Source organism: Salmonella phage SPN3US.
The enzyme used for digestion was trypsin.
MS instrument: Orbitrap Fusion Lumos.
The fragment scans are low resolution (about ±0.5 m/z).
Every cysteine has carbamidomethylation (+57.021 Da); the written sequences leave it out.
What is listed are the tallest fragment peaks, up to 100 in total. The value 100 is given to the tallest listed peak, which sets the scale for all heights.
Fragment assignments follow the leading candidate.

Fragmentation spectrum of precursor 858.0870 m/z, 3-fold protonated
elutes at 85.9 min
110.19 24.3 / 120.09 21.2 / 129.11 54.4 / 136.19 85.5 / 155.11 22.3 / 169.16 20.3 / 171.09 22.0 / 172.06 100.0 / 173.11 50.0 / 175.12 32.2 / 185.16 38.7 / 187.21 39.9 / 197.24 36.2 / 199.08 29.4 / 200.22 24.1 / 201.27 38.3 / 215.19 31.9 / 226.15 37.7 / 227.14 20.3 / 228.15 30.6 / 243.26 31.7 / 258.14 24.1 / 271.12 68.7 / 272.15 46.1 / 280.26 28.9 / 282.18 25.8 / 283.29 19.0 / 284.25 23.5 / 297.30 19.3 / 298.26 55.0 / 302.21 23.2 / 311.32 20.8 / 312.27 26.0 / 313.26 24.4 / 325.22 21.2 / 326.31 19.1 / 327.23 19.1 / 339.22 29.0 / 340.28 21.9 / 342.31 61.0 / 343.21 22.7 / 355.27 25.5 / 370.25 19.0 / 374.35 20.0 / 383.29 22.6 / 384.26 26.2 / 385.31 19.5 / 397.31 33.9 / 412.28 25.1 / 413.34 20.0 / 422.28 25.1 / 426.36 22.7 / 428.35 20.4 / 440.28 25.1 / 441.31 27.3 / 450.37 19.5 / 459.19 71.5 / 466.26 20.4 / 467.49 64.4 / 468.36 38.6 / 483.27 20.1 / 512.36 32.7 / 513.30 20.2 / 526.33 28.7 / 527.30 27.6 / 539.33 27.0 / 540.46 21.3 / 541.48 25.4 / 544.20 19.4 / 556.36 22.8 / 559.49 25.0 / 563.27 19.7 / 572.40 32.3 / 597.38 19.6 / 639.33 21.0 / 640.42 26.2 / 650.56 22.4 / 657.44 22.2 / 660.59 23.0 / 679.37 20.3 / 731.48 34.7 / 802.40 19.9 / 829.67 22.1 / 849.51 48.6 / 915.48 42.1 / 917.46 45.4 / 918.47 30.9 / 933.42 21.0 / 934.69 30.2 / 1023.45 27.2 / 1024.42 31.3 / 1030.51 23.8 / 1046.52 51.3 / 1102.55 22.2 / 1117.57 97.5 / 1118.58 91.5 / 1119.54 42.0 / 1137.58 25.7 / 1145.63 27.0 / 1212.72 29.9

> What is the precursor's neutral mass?
It comes to 2571.239 Da, via (m/z − 1.00728) × 3.

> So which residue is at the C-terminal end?
Arginine, symbol R.

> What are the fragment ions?
- y1, 175.12
- y4, 450.37
- y5, 563.27
- y8, 933.42
- y8^2, 467.49
- y10, 1117.57
- y10^2, 559.49
- b3, 282.18
- b7^2, 383.29
- b9, 1023.45
- b9^2, 512.36
- b11^2, 650.56
- y2-H2O, 258.14
- immonium Y, 136.19

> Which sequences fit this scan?
HGSWPLSEELYGVPSPCIISSTR
Confidence: firm

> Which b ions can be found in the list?
b3, b7, b9 and b11.